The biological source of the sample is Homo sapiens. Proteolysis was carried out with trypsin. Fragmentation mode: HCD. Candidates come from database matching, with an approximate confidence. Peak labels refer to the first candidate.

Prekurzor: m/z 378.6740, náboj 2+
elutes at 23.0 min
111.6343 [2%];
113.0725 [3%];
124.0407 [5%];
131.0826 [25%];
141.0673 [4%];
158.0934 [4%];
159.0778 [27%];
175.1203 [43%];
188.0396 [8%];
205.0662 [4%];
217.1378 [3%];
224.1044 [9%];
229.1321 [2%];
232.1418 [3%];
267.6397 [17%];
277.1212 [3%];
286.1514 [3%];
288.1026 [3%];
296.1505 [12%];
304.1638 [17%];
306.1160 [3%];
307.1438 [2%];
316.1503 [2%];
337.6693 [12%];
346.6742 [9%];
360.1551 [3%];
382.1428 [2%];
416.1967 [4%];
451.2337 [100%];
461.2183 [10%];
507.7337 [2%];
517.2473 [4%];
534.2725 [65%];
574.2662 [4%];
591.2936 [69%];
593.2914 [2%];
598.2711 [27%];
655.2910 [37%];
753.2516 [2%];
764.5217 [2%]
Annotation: y3 451.23; y5-CH4SO 591.29; y4-CH4SO 534.27; y1 175.12; y5 655.29; y4 598.27; b2 159.08; a2 131.08; y2 304.16; precursor-CH4SO^2 346.67; y1-NH3 158.09; int GM[Oxidation] 205.07; b2-H2O 141.07; y2-H2O 286.15; b3 306.12; b3-H2O 288.10; int FE 277.12
Possible sequences:
* TGM[Oxidation]FER (99%)
PTMs: oxidation on M3
Chemical formula: C31H49N9O11S
Monoisotopic mass: 755.3272 Da
Precursor mass error: +8.2 ppm
Matched intensity: 79%
Bonds covered: 5 of 5
Protein: Protein MEMO1 (MEMO1, Q9Y316)
Protein positions: 116-121
Organism: Homo sapiens